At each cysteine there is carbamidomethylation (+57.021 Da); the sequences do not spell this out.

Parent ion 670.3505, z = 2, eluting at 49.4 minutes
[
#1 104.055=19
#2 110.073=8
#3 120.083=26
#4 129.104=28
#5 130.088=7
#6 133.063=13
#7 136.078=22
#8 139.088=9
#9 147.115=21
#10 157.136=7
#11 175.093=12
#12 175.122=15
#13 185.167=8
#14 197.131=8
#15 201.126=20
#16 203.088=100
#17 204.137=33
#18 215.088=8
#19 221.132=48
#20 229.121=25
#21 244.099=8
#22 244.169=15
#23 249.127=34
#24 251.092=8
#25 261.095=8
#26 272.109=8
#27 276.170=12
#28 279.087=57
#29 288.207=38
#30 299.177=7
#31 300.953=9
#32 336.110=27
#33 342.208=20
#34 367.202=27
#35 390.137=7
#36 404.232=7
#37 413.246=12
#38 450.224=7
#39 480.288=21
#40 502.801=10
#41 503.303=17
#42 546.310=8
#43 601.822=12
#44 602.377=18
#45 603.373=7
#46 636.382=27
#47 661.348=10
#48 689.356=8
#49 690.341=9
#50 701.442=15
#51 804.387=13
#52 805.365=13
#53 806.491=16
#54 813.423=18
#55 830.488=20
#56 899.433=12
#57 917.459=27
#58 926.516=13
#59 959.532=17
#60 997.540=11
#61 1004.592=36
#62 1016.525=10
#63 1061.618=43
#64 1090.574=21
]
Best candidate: MM[Oxidation]GPTGIGVLYGK (prob. 55%) or M[Oxidation]MGPTGIGVLYGK (prob. 45%)
Positional isomers that this scan does not fully resolve.
Source protein: Cysteine desulfurase (sufS, A0A1D2JWC2); Residues: 225-237; Species: Brochothrix thermosphacta
What each peak is, taking the likeliest candidate:
- 279.09: b2
- 1061.62: y11
- 1004.59: y10
- 204.14: y2
- 129.10: y1-H2O
- 367.20: y3
- 336.11: b3
- 636.38: y6
- 136.08: imm Y
- 147.12: y1
- 480.29: y4
- 104.06: imm M
- 806.49: y8
- 502.80: y10++
- 661.35: precursor-H2O++
- 215.09: b2-CH4SO
- 251.09: a2
- 272.11: b3-CH4SO
- 130.09: y1-NH3
Another precursor seems to contribute: TFMEEVVVQTR, charge 2, m/z 669.86; its peaks: y1 175.12, b2 249.13, y2 276.17, y3 404.23, y4 503.30, y6 701.44, y7 830.49, y8 959.53, y9 1090.57

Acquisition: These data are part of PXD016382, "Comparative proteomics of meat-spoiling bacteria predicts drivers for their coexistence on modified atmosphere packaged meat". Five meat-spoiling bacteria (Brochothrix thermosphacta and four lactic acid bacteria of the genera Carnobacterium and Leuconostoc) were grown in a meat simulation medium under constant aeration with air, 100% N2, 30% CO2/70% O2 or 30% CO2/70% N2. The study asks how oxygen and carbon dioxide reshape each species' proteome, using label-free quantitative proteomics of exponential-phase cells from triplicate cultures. Experimental condition: material: bacterial cells; medium: meat simulation medium; time: exponential growth phase. Protease used: trypsin. The instrument in this experiment was Q Exactive HF-X; ions were fragmented by HCD.